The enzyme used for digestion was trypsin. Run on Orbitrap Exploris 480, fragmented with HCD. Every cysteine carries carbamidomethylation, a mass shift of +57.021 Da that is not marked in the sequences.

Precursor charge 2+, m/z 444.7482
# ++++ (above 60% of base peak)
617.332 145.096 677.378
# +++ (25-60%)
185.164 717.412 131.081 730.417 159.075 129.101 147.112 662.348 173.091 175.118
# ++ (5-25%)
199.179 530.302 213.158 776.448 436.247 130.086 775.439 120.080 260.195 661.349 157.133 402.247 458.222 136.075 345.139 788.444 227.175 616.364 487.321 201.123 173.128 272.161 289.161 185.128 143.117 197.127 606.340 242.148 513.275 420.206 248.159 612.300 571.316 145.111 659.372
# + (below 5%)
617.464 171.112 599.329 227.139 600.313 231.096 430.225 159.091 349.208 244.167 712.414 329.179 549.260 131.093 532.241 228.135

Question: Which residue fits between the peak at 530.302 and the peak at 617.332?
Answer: The separation is 87.030, consistent with serine (S) at residue mass 87.032.

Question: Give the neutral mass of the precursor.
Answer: Evaluating 2 × (m/z − 1.00728) gives 887.482 Da.

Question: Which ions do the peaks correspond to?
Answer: y1 (175.118) | y2 (289.161) | y3 (402.247) | y4 (530.302) | y5 (617.332) | y6 (730.417) | b2 (159.075) | b3 (272.161) | y4-NH3 (513.275) | y5-H2O (599.329) | y5-NH3 (600.313) | y6-H2O (712.414) | a2 (131.081) | a3 (244.167) | int LSQ (329.179)

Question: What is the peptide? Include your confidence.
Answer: SALSQLNR
Est. probability: 99%
Other contenders: none found

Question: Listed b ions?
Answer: b2 and b3.